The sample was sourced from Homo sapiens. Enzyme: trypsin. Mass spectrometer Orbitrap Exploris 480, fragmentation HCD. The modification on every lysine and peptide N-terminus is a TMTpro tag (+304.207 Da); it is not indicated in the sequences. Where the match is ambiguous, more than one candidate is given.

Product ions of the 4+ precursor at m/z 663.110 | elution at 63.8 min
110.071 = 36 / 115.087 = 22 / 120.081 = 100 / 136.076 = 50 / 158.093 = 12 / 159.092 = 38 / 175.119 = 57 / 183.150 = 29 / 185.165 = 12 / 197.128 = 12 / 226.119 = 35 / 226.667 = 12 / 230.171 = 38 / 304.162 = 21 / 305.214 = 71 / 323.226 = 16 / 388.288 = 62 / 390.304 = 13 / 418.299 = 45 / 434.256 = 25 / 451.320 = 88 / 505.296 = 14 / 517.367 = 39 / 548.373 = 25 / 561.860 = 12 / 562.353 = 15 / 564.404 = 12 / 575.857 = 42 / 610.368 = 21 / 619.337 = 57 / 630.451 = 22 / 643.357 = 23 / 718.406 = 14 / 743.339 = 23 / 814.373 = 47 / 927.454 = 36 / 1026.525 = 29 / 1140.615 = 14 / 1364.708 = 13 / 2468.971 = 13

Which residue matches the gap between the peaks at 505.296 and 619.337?
Gap: 114.041 | Match: asparagine (N) | Residue mass: 114.043

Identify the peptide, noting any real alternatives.
* EANMKCPQIVIAFYEER - 99%

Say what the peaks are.
175.119 → y1 +R
304.162 → y2 +E
743.339 → y5 +FYE
814.373 → y6 +A
927.454 → y7 +I
1026.525 → y8 +V
1364.708 → y11 +PQI
434.256 → b1 +E
505.296 → b2 +A
619.337 → b3 +N
158.093 → y1-NH3
226.119 → PQ internal
120.081 → F immonium
136.076 → Y immonium
305.214 → tag ion

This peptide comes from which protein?
Chromobox protein homolog 3 (CBX3, Q13185), residues 155 to 171.

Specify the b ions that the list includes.
b1, b2 and b3.

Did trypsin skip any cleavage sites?
1 missed: after K5.